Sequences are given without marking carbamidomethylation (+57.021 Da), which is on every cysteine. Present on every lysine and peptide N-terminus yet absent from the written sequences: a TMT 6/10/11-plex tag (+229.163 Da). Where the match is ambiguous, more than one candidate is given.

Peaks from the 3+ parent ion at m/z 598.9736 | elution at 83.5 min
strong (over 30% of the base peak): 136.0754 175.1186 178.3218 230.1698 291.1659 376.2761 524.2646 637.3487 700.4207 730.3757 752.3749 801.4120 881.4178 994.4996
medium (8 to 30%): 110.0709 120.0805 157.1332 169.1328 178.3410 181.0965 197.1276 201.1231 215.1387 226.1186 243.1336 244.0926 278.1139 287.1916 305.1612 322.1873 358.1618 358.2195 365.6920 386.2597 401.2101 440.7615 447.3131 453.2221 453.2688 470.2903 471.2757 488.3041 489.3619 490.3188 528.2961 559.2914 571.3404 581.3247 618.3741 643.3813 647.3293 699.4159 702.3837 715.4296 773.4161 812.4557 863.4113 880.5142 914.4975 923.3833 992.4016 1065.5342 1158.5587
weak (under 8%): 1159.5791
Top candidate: GPSQMALEDLAMFR - secure
Modified residues: only the fixed ones
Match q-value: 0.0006
Protein: Transketolase (TKT, P29401)
Protein positions: 425-438
Taxon: Homo sapiens
Neutral mass: 1793.899 Da
Order not shown by the fragments: P2-S3, Q4-M5, A11-M12
Interpreted peaks: 175.1186 (y1); 322.1873 (y2); 524.2646 (y4); 637.3487 (y5); 752.3749 (y6); 881.4178 (y7); 994.4996 (y8); 1065.5342 (y9); 287.1916 (b1); 471.2757 (b3); 730.3757 (b5); 801.4120 (b6); 914.4975 (b7); 1158.5587 (b9); 305.1612 (y2-NH3); 863.4113 (y7-H2O); 453.2688 (b3-H2O); 581.3247 (b4-H2O); 702.3837 (a5); 773.4161 (a6); 215.1387 (LE-CO internal); 243.1336 (LE internal); 358.1618 (LED internal); 120.0805 (imm(F)); 230.1698 (tag ion)

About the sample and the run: Species sampled: Homo sapiens. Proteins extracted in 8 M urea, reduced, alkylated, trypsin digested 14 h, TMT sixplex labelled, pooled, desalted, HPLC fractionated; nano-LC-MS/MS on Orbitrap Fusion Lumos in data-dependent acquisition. The peptides come from proteins digested with trypsin. Peptides were fragmented with HCD and the spectra were recorded on Orbitrap Fusion Lumos.